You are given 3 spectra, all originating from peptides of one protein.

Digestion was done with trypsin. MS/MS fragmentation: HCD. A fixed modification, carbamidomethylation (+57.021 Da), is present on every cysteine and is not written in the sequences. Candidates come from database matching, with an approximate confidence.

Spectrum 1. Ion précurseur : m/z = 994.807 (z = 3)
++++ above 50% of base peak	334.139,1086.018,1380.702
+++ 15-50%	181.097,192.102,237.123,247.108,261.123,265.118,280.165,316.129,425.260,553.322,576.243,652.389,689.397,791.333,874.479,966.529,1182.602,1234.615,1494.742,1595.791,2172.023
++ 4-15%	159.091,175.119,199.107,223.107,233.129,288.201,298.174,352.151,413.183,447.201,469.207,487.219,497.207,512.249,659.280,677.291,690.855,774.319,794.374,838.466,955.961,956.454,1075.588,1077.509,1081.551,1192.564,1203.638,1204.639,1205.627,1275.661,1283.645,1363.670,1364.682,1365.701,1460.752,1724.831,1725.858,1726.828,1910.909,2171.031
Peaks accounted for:
- 175.12: y1
- 288.20: y2
- 425.26: y3
- 553.32: y4
- 652.39: y5
- 838.47: y6
- 966.53: y7
- 1081.55: y8
- 1182.60: y9
- 1283.65: y10
- 1380.70: y11
- 690.86: y11++
- 1494.74: y12
- 1595.79: y13
- 1724.83: y14
- 1910.91: y15
- 955.96: y15++
- 2171.03: y17
- 1086.02: y17++
- 1234.62: y20++
- 265.12: b2
- 352.15: b3
- 1363.67: y11-NH3
- 1077.51: y17-NH3++
- 247.11: b2-H2O
- 334.14: b3-H2O
- 497.21: b4-H2O
- 794.37: b7-H2O
- 237.12: a2
- 181.10: int(PT-H2O)
- 199.11: int(PT)
- 233.13: int(YP-CO)
- 261.12: int(YP)
- 280.17: int(PTV-H2O)
- 298.17: int(PTV)
- 316.13: int(WE)
- 447.20: int(PYW)
- 576.24: int(PYWE)
- 677.29: int(PYWET)
- 791.33: int(PYWETN)
- 159.09: immonium W
- 956.45: y15++ M+1
- 1364.68: y11-NH3 M+1
- 2172.02: y17 M+1
Top hit: YTSYPTVPYWETNPTTDQWVQHLR
Estimated confidence: 0.99
Other possibilities: n/a

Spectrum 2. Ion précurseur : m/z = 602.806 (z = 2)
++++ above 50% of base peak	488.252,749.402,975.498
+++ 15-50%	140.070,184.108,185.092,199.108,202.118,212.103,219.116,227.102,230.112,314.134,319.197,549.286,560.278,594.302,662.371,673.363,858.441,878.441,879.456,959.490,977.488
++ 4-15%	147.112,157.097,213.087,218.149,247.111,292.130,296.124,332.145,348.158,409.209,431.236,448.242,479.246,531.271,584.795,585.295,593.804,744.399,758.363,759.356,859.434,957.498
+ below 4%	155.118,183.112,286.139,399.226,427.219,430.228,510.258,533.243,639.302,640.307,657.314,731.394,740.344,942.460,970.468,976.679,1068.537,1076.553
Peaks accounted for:
- 147.11: y1
- 218.15: y2
- 319.20: y3
- 448.24: y4
- 549.29: y5
- 662.37: y6
- 749.40: y7
- 878.44: y8
- 975.50: y9
- 488.25: y9++
- 1076.55: y10
- 230.11: b2
- 430.23: y4-H2O
- 531.27: y5-H2O
- 731.39: y7-H2O
- 479.25: y9-H2O++
- 212.10: b2-H2O
- 213.09: b2-NH3
- 639.30: b6-NH3
- 740.34: b7-NH3
- 202.12: a2
- 593.80: p-H2O++
- 199.11: int(TP)
- 227.10: int(PE)
- 296.12: int(PES-H2O)
- 314.13: int(PES)
- 332.15: int(TET)
- 427.22: int(PESI)
- 594.30: p-H2O++ M+1
Top hit: QTPESITETAK
Estimated confidence: 0.99
Other possibilities: n/a

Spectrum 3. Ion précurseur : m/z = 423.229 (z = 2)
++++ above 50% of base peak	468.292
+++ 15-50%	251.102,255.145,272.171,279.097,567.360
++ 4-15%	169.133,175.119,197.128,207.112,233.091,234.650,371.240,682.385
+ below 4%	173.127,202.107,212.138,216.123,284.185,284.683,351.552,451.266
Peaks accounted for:
- 175.12: y1
- 272.17: y2
- 371.24: y3
- 468.29: y4
- 234.65: y4++
- 567.36: y5
- 284.19: y5++
- 682.39: y6
- 279.10: b2
- 255.15: y2-NH3
- 451.27: y4-NH3
- 251.10: a2
- 169.13: int(VP-CO)
- 197.13: int(VP)
Top hit: YDVPVPR
Estimated confidence: 0.99
Other possibilities: n/a

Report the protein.
Coproporphyrinogen-III oxidase (B9G79_02220, A0A1Z3N4Q5, Bdellovibrio bacteriovorus).

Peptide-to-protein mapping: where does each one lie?
YDVPVPR (9-15), YTSYPTVPYWETNPTTDQWVQHLR (16-39), QTPESITETAK (217-227).

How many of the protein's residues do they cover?
They cover 9% of the protein, 42 of its 449 residues.